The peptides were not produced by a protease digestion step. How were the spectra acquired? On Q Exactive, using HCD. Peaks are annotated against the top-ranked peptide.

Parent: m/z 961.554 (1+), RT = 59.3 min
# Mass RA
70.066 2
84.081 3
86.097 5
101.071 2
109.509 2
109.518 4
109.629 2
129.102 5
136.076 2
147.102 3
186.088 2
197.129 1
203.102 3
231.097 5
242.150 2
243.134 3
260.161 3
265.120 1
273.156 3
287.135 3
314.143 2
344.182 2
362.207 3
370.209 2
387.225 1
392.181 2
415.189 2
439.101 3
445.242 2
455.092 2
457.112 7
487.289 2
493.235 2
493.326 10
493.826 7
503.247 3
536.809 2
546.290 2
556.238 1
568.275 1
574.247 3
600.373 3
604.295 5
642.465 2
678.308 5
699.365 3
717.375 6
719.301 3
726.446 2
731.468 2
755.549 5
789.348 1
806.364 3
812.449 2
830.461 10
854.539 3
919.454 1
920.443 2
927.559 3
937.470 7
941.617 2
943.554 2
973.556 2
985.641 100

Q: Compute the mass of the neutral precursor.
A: The calculation (m/z − 1.00728) × 1 returns 960.547 Da.

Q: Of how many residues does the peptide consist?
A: Number of residues: 9.

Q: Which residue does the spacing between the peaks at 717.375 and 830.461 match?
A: A residue mass of 113.084, that of leucine or isoleucine (L/I), matches the observed gap of 113.086.

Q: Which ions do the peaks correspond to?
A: y7 (731.468) | b2 (231.097) | b5 (503.247) | b6 (604.295) | b7 (717.375) | b8 (830.461) | b7-H2O (699.365) | b8-H2O (812.449) | a2 (203.102) | parent-H2O (943.554) | imm K-NH3 (84.081) | imm L/I (86.097)

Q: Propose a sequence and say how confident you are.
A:
- TESGKTLLL: 95%

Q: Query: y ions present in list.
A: y7.

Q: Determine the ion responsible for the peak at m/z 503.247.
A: m/z 503.247, ion b5, the first 5 residues (TESGK), charge 1+.